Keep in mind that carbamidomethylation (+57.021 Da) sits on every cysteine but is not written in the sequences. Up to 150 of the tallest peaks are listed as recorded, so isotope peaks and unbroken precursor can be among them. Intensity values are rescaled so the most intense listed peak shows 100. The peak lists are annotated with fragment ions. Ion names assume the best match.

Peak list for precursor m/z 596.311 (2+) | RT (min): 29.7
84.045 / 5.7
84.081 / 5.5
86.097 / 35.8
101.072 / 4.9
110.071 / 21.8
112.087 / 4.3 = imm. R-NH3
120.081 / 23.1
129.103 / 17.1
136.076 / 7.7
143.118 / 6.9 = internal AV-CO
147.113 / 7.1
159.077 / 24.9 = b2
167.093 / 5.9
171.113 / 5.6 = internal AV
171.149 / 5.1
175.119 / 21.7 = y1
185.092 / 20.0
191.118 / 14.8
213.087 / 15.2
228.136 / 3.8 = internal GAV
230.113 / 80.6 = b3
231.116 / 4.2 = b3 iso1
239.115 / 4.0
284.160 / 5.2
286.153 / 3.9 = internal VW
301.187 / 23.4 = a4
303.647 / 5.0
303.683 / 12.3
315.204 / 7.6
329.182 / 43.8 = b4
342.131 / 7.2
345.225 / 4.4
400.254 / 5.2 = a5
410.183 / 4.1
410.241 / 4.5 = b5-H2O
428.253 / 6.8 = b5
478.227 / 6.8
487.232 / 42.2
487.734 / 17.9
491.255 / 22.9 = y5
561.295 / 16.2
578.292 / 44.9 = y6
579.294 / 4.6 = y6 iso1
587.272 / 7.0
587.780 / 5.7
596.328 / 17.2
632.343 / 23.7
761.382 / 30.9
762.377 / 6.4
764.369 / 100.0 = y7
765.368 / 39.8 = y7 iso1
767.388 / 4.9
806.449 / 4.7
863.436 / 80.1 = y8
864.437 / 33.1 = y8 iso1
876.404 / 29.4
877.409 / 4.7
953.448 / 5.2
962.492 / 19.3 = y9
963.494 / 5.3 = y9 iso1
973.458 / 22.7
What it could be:
1. TGAVVWSGTASR 0.99
Formula: C51H82N16O17
Bonds covered: 7 of 11
Precursor neutral mass: 1190.607 Da
Specificity: one end was not made by the enzyme

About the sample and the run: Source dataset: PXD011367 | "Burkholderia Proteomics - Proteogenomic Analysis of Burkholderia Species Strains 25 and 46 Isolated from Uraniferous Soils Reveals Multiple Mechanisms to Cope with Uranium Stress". The sample was sourced from Burkholderia sp. H5.7(2011). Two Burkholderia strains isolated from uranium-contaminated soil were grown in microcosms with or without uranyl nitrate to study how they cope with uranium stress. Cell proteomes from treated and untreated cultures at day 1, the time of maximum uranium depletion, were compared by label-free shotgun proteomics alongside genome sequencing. Sample details: strain: SRS-46; genome: SAMN08567954; material: cells; treatment: untreated (no uranium); dose: 0 µM uranium; time: 1 day; medium: 4 M medium with 0.04% yeast extract. Digestion: trypsin. The experiment used Q Exactive as its mass spectrometer.